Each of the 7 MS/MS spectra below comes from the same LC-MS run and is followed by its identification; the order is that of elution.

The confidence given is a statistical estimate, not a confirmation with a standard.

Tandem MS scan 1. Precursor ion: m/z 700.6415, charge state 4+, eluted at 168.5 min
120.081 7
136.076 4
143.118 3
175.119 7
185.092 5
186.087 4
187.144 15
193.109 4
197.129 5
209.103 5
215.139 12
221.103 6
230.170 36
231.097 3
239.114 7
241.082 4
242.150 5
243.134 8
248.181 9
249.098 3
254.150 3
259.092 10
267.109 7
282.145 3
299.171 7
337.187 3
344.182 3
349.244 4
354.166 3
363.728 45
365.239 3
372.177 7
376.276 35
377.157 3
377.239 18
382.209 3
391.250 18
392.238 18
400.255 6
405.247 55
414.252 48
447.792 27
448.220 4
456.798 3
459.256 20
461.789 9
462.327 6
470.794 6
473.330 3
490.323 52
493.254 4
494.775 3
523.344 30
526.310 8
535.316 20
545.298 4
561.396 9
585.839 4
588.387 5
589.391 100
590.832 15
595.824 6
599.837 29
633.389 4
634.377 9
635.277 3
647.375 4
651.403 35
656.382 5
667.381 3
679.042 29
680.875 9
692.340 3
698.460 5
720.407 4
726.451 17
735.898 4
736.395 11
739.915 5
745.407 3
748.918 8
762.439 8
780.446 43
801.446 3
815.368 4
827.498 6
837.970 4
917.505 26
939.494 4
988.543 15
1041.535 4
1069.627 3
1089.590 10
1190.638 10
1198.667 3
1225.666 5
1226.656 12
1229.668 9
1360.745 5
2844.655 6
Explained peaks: 120.08 [imm. F], 186.09 [internal QG], 187.14 [internal TI-CO], 197.13 [internal TI-H2O], 209.10 [internal AH], 215.14 [internal TI], 221.10 [internal HT-H2O], 230.17 [intact tag], 231.10 [internal EE-CO], 239.11 [internal HT], 241.08 [internal EE-H2O], 242.15 [internal IQ], 243.13 [internal IE], 249.10 [internal HE-H2O], 259.09 [internal EE], 267.11 [internal HE], 299.17 [internal IQG], 344.18 [internal TIE], 349.24 [a1], 354.17 [internal IEE-H2O], 363.73 [b4^2], 372.18 [internal IEE], 376.28 [y1], 377.24 [b1], 382.21 [y4-NH3^2], 405.25 [b5-H2O^2], 414.25 [b5^2], 459.26 [y5^2], 461.79 [b6-H2O^2], 462.33 [a2], 470.79 [b6^2], 490.32 [b2], 494.78 [y6^2], 523.34 [y2], 526.31 [b7-H2O^2], 535.32 [b7^2], 545.30 [y7^2], 561.40 [a3], 589.39 [b3], 590.83 [b8-H2O^2], 595.82 [y8^2], 599.84 [b8^2], 633.39 [y3-H2O], 634.38 [y3-NH3], 647.38 [b9-H2O^2], 651.40 [y3], 656.38 [b9^2], 680.88 [y10^2], 698.46 [a4], 720.41 [b10^2], 726.45 [b4], 735.90 [y11-H2O^2], 736.40 [y11-NH3^2], 739.92 [b11-H2O^2], 748.92 [b11^2], 762.44 [y4-H2O], 780.45 [y4], 801.45 [y12^2], 827.50 [b5], 917.51 [y5], 988.54 [y6], 1069.63 [b7], 1089.59 [y7], 1190.64 [y8], 1198.67 [b8], 1360.75 [y10]
Best hit: [TMT6plex]-FIVHTIEEIQGLTTAHEQFK[TMT6plex]
Probability: 99%
Formula: C123[13C]8H205N29[15N]2O36
Protein match: Alpha-actinin-1 (ACTN1, P12814)
Protein positions: 536-555
Peptide ends: one end was not made by the enzyme

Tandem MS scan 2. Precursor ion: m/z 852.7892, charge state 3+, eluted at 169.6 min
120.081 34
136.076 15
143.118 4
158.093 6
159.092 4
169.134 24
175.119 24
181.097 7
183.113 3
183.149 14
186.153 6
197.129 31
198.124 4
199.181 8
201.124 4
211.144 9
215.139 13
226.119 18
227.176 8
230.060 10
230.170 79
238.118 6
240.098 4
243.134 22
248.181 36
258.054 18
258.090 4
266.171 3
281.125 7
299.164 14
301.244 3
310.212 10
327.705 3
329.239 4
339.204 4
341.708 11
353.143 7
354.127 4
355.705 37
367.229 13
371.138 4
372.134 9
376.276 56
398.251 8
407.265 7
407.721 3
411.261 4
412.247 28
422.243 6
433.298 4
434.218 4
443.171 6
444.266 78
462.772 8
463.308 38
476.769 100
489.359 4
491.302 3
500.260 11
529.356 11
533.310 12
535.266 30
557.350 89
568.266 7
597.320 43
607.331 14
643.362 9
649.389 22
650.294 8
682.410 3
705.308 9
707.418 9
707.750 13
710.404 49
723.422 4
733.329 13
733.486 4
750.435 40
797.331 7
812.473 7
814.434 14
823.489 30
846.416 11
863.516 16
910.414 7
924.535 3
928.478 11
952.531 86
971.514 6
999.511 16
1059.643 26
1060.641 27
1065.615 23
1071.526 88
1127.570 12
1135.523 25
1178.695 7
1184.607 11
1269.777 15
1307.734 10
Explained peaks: 158.09 [y1-NH3], 175.12 [y1], 230.17 [intact tag], 299.16 [b3^2], 339.20 [internal IPQ], 355.71 [b4^2], 367.23 [b1], 412.25 [b5^2], 434.22 [y3], 476.77 [b6^2], 533.31 [b7^2], 535.27 [y4], 568.27 [y9^2], 597.32 [b3], 650.29 [y5], 682.41 [a4], 710.40 [b4], 733.33 [y6-CH4SO], 750.44 [b11-H2O^2], 797.33 [y6], 823.49 [b5], 846.42 [y7-CH4SO], 910.41 [y7], 924.54 [a6], 952.53 [b6], 971.51 [y16-NH3^2], 1065.62 [b7], 1071.53 [y9-CH4SO], 1135.52 [y9], 1178.70 [b8], 1184.61 [y10-CH4SO], 1307.73 [b9]
Best hit: [TMT6plex]-HTEILEILEIPQLM[Oxidation]DTC[Carbamidomethyl]VR picked at isotope +1
Probability: 99%
Formula: C108[13C]4H188N27[15N]O35S2
Protein match: Conserved oligomeric Golgi complex subunit 8 (COG8, Q96MW5)
Protein positions: 149-167

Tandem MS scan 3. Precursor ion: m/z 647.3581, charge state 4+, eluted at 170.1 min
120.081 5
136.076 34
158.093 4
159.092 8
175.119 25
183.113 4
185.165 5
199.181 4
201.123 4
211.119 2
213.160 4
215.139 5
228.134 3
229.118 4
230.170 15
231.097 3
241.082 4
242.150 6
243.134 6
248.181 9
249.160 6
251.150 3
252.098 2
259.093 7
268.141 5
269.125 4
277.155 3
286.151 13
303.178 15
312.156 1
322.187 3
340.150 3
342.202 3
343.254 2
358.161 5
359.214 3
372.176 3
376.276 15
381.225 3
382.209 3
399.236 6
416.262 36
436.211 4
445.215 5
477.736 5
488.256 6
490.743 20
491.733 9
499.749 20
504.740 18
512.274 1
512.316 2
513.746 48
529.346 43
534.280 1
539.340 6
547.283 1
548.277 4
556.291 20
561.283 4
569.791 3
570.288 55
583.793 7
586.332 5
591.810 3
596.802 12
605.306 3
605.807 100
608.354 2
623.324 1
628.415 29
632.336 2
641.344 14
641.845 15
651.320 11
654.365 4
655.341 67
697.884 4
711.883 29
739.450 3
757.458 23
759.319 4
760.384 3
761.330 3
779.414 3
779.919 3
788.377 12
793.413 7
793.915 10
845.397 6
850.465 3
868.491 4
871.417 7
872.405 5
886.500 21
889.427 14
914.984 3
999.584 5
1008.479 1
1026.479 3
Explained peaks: 136.08 [imm. Y], 158.09 [y1-NH3], 175.12 [y1], 185.17 [internal VL-CO], 201.12 [internal EV-CO], 213.16 [internal VL], 215.14 [internal LE-CO], 229.12 [internal EV], 230.17 [intact tag], 231.10 [internal EE-CO], 241.08 [internal EE-H2O], 242.15 [internal LQ], 243.13 [internal LE], 249.16 [internal LY-CO], 251.15 [internal HL], 259.09 [internal EE], 277.16 [internal LY], 286.15 [y2-NH3], 303.18 [y2], 322.19 [internal HLA], 340.15 [internal EEV-H2O], 342.20 [internal EVL], 358.16 [internal EEV], 359.21 [b1], 372.18 [internal LEE], 399.24 [y3-NH3], 416.26 [y3], 436.21 [b5-H2O^2], 445.22 [b5^2], 488.26 [b2], 504.74 [b6-H2O^2], 512.32 [y4-NH3], 513.75 [b6^2], 529.35 [y4], 561.28 [b7-H2O^2], 570.29 [b7^2], 596.80 [b8-H2O^2], 605.81 [b8^2], 623.32 [a3], 628.42 [y5], 651.32 [b3], 655.34 [b9^2], 711.88 [b10^2], 739.45 [y6-H2O], 757.46 [y6], 760.38 [a4], 788.38 [b4], 793.41 [b11^2], 793.92 [b11^2 iso1], 868.49 [y7-H2O], 871.42 [b5-H2O], 886.50 [y7], 889.43 [b5], 999.58 [y8], 1008.48 [b6-H2O], 1026.48 [b6]
Best hit: [TMT6plex]-EEYHTHLAVLYLEEVLLQR picked at isotope +2
Probability: 99%
Formula: C116[13C]4H187N28[15N]O34
Protein match: Transforming growth factor-beta receptor-associated protein 1 (TGFBRAP1, Q8WUH2)
Protein positions: 606-624

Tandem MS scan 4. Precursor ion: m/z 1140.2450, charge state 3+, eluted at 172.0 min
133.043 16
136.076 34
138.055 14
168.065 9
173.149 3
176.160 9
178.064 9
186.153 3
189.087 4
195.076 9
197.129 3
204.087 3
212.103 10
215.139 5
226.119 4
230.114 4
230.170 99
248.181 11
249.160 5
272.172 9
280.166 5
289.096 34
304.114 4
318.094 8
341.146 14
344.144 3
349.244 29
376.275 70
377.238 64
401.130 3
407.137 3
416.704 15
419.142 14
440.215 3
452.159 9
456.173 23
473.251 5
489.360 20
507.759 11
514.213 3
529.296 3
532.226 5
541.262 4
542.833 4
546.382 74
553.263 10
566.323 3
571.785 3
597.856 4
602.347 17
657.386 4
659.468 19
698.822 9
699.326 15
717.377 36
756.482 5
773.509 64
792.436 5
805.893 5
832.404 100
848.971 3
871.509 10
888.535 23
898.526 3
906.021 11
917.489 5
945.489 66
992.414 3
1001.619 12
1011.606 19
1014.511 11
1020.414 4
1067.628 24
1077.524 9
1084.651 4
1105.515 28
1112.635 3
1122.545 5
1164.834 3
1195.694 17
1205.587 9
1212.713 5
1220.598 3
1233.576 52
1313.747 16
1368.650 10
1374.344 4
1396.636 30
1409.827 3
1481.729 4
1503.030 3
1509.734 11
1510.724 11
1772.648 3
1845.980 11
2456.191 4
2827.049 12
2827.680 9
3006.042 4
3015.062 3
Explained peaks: 133.04 [imm. C(cam)], 136.08 [imm. Y], 189.09 [internal TS], 197.13 [internal IT-H2O], 212.10 [internal TQ-H2O], 215.14 [internal IT], 226.12 [internal PQ], 230.11 [internal TQ], 230.17 [intact tag], 289.10 [internal C[Carbamidomethyl]Q], 304.11 [internal TSD], 318.09 [internal SDD], 341.15 [internal PQD], 344.14 [internal DDL], 349.24 [a1], 376.28 [y1], 377.24 [b1], 419.14 [internal TSDD], 452.16 [internal C[Carbamidomethyl]QY], 456.17 [internal PQDD], 489.36 [y2], 546.38 [y3], 566.32 [y8-NH3^2], 602.35 [b3], 659.47 [y4], 717.38 [b4], 756.48 [y5-NH3], 773.51 [y5], 832.40 [b5], 871.51 [y6-NH3], 888.54 [y6], 917.49 [a6], 945.49 [b6], 1001.62 [y7], 1077.52 [a7], 1084.65 [y8-CH4SO], 1105.52 [b7], 1205.59 [a8], 1212.71 [y9-CH4SO], 1233.58 [b8], 1368.65 [a9], 1396.64 [b9], 1481.73 [a10], 1509.73 [b10], 2456.19 [y19-NH3]
Best hit: [TMT6plex]-FPQDDLC[Carbamidomethyl]QYITSDDLTQM[Oxidation]LDNLGLK[TMT6plex] picked at isotope +1
Probability: 90%
Formula: C143[13C]8H239N33[15N]2O50S2
Protein match: Histamine N-methyltransferase (HNMT, P50135)
Protein positions: 190-214

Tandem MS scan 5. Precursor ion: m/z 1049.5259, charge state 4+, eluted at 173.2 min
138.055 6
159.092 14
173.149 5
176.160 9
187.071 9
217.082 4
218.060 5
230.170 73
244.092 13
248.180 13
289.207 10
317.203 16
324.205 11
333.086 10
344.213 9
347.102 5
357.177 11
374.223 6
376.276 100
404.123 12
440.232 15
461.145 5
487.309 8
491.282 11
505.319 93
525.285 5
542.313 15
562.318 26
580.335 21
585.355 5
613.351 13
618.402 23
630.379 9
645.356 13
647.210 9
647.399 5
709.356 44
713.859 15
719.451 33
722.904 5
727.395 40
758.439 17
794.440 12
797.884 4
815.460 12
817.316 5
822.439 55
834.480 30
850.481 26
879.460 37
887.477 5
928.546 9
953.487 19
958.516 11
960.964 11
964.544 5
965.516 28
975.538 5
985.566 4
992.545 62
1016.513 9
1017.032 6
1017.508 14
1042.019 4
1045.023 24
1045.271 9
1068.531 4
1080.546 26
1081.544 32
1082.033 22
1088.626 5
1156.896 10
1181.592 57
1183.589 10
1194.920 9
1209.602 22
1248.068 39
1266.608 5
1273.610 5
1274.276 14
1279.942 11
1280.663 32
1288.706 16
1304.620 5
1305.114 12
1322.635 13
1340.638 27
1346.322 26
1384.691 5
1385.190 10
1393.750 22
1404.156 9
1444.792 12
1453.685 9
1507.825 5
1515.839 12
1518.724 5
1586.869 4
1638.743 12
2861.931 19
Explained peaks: 159.09 [imm. W], 230.17 [intact tag], 289.21 [a1], 317.20 [b1], 324.21 [y3^2], 333.09 [internal C[Carbamidomethyl]GD], 347.10 [internal EC[Carbamidomethyl]G], 357.18 [internal GDLA], 374.22 [b2], 376.28 [y1], 542.31 [b4], 580.34 [y8^2], 585.36 [a5], 613.35 [b5], 630.38 [y3-NH3], 647.40 [y3], 713.86 [b11^2], 722.90 [y11^2], 727.40 [b6], 758.44 [y4-H2O], 850.48 [y14^2], 887.48 [y5-NH3], 953.49 [b8], 958.52 [y6-NH3], 960.96 [b15^2], 975.54 [y6], 1016.51 [y17^2], 1017.51 [b16^2], 1045.02 [precursor-NH3^4], 1045.27 [precursor-NH3^4 iso1], 1082.03 [b17^2], 1088.63 [y7], 1248.07 [b20^2], 1273.61 [b33^3], 1274.28 [y32^3], 1288.71 [y9], 1304.62 [b21^2], 1305.11 [b21^2 iso1], 1384.69 [y23^2], 1385.19 [y23^2 iso1], 1404.16 [b24^2], 1444.79 [y11], 1453.69 [b25^2], 1515.84 [y12], 1586.87 [y13]
Best hit: [TMT6plex]-SGPAANPEWMRPFSYLEC[Carbamidomethyl]GDLAAGVEALAQERDK[TMT6plex] picked at isotope +1
Probability: 99%
Formula: C178[13C]8H287N47[15N]2O57S2
Protein match: L-fucose kinase (FCSK, Q8N0W3)
Protein positions: 626-659

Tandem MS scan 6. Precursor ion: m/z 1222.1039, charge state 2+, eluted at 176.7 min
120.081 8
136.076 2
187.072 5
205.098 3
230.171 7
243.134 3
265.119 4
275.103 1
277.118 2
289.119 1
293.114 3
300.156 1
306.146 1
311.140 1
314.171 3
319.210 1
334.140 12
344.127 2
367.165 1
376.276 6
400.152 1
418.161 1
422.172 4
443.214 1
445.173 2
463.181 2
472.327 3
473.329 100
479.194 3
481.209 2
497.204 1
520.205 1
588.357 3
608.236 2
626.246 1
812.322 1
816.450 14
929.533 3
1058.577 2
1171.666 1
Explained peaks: 120.08 [imm. F], 136.08 [imm. Y], 187.07 [internal GE], 205.10 [internal FG], 230.17 [intact tag], 243.13 [internal EI], 265.12 [a2], 275.10 [b2-H2O], 277.12 [internal EF], 293.11 [b2], 300.16 [internal GEI], 311.14 [internal YF], 314.17 [internal IEA], 334.14 [internal FGE], 344.13 [internal PMD], 376.28 [y1], 422.17 [b3-H2O], 443.21 [internal EIEA], 463.18 [internal EFGE], 473.33 [y2], 479.19 [b4-H2O], 481.21 [internal FGEF], 497.20 [b4], 588.36 [y3], 608.24 [b5-H2O], 626.25 [b5], 812.32 [b7-H2O], 816.45 [y5], 929.53 [y6], 1058.58 [y7], 1171.67 [y8]
Best hit: EYFGEFGEIEAIELPMDPK[TMT6plex]
Probability: 99%
Formula: C110[13C]4H168N21[15N]O35S
Protein match: Heterogeneous nuclear ribonucleoprotein A/B (HNRNPAB, Q99729)
Protein positions: 172-190

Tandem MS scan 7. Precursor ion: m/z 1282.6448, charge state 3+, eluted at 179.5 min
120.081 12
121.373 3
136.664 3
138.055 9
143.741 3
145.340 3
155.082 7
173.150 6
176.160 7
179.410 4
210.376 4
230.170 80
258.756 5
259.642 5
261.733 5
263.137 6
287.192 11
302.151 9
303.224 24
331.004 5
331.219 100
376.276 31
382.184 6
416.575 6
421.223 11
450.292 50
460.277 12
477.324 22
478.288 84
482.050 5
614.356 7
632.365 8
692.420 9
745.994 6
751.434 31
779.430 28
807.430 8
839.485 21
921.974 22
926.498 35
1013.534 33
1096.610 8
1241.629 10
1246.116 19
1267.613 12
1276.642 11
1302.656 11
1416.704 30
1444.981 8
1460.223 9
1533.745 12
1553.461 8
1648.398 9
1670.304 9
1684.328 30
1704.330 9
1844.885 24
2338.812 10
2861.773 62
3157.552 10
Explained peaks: 120.08 [imm. F], 155.08 [internal PG], 230.17 [intact tag], 302.15 [internal FPG], 303.22 [a1], 331.22 [b1], 376.28 [y1], 450.29 [a2], 460.28 [b2-H2O], 477.32 [y2], 478.29 [b2], 614.36 [b4-H2O], 632.37 [b4], 692.42 [y4], 751.43 [a5], 779.43 [b5], 839.49 [y5], 921.97 [y15^2], 926.50 [b6], 1013.53 [b7], 1241.63 [b9], 1246.12 [y21^2], 1276.64 [precursor-NH3^3], 1302.66 [y22^2], 1416.70 [y24^2], 1460.22 [y25^2], 1533.75 [y26^2], 1684.33 [y29^2]
Best hit: [TMT6plex]-TFPGFFSPMLGEFVSETESRGSESGIFTNTK[TMT6plex] picked at isotope +1
Probability: 90%
Formula: C168[13C]8H264N38[15N]2O54S
Protein match: Fibrinogen alpha chain (FGA, P02671)
Protein positions: 528-558

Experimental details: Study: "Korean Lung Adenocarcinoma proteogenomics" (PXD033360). Organism of origin: Homo sapiens. Recorded for this sample: material: lung tissue; clinical group: never-smoker lung adenocarcinoma without EGFR or ALK alteration; extract: tryptic peptides, high-pH reversed-phase fraction, global proteome; fraction: 17. The enzyme used for digestion was trypsin. Instrument used: Q Exactive. Fragmentation used: HCD.